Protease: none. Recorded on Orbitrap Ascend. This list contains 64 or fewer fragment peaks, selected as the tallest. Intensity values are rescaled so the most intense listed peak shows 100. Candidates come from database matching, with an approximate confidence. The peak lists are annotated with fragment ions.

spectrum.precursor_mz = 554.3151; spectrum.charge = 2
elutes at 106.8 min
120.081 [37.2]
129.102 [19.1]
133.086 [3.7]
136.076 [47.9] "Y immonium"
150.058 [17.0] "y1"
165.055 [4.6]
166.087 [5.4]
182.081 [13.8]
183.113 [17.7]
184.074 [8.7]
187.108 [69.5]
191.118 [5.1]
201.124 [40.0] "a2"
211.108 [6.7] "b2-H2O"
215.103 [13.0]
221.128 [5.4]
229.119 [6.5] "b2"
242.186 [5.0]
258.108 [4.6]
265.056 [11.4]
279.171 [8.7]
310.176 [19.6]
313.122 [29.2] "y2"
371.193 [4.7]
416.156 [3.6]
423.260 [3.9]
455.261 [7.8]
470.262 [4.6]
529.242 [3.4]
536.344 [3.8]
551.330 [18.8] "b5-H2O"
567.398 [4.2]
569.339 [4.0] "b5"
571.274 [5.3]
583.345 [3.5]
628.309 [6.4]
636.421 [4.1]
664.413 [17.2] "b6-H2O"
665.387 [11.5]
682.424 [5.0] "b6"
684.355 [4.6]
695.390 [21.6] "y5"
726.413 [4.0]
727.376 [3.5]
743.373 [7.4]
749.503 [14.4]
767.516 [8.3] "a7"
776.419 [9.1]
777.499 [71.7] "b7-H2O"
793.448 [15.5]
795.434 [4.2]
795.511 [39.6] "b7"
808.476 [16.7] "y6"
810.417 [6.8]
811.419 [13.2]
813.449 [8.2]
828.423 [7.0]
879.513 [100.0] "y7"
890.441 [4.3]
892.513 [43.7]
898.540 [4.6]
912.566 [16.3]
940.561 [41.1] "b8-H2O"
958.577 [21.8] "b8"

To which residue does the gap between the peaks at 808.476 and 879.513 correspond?
The gap is 71.037, which matches alanine (A), residue mass 71.037.

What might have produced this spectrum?
EVAIRLLYM, confident
Further peaks fit a co-eluting peptide: DVVQELLKY, 2+, precursor 553.81. Ions: y1 182.081, b2 215.103, y2 310.176, y3 423.260, y4 536.344, b5 571.274, y5 665.387, b6 684.355, y6 793.448, y7 892.513